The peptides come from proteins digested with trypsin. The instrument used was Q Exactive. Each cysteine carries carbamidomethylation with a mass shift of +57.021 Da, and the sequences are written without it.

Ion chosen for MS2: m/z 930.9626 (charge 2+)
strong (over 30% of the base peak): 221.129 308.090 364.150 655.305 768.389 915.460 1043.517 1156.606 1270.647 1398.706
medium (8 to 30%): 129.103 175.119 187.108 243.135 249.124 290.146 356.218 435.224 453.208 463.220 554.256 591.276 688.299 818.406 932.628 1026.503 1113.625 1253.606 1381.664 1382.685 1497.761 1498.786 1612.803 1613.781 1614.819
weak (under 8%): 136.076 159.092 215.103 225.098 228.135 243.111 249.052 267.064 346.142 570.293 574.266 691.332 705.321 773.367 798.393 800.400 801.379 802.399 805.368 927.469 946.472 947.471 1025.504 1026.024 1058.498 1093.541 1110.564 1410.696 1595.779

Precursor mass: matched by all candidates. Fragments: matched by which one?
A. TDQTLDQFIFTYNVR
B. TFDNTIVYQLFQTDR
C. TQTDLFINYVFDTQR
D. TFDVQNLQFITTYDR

The answer is D.

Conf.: secure, 99%
Peak annotations:
- immonium Y, 136.076
- y1, 175.119
- internal DV-CO, 187.108
- internal DV, 215.103
- a2, 221.129
- internal VQ, 228.135
- internal QN, 243.111
- b2, 249.124
- y2, 290.146
- b3-H2O, 346.142
- b3, 364.150
- a4, 435.224
- y3, 453.208
- b4, 463.220
- y4, 554.256
- y9-NH3^2, 570.293
- b5, 591.276
- y5, 655.305
- b6-NH3, 688.299
- b6, 705.321
- y6, 768.389
- y13-NH3^2, 798.393
- b7-H2O, 800.400
- b7-NH3, 801.379
- b7, 818.406
- y7, 915.460
- b8, 946.472
- b8+i, 947.471
- y8-H2O, 1025.504
- y8-NH3, 1026.503
- y8, 1043.517
- b9, 1093.541
- y9, 1156.606
- y10-NH3, 1253.606
- y10, 1270.647
- y11-NH3, 1381.664
- y11, 1398.706
- y12, 1497.761
- y13-NH3, 1595.779
- y13, 1612.803